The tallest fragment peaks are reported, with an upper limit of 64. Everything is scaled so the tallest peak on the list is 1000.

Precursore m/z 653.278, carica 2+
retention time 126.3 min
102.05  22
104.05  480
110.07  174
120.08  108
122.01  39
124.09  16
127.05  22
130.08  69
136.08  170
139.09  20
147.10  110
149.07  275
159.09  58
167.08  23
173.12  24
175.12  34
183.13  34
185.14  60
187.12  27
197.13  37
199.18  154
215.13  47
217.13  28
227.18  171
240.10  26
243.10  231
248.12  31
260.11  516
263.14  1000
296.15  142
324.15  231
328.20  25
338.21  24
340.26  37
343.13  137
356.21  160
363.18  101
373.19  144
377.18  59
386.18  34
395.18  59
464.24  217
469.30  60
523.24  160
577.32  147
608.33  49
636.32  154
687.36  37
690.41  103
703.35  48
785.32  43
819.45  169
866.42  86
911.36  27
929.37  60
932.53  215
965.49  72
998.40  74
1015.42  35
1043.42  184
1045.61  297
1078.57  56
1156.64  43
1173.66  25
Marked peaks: 263.14 [y2 +PF], 377.18 [y3 +N], 324.15 [b2 +HW], 395.18 [b3 +A], 523.24 [b4 +Q], 636.32 [b5 +I], 785.32 [b6 +C[Methylthio]], 929.37 [b8 +SG], 1043.42 [b9 +N], 296.15 [a2], 608.33 [a5], 1015.42 [a9], 386.18 [internal WAQ], 110.07 [immonium H], 120.08 [immonium F], 159.09 [immonium W]
ID: HWAQIC[Methylthio]SGNPF
Certainty: 0.99
Formula: C58H80N16O15S2; Calculated mass: 1304.5430 Da

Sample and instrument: The material is from Gallus gallus. Spleen homogenized in SDS buffer, FASP digestion with trypsin/LysC after TCEP reduction and MMTS alkylation; nanoAcquity UPLC RP-18 160 min gradient, Q Exactive, data-dependent top-12 MS/MS, label-free quantification. Recorded for this sample: strain: specific-pathogen-free White Leghorn; material: spleen; time: 4 days post-infection. Digestion enzyme: trypsin. The data come from Q Exactive.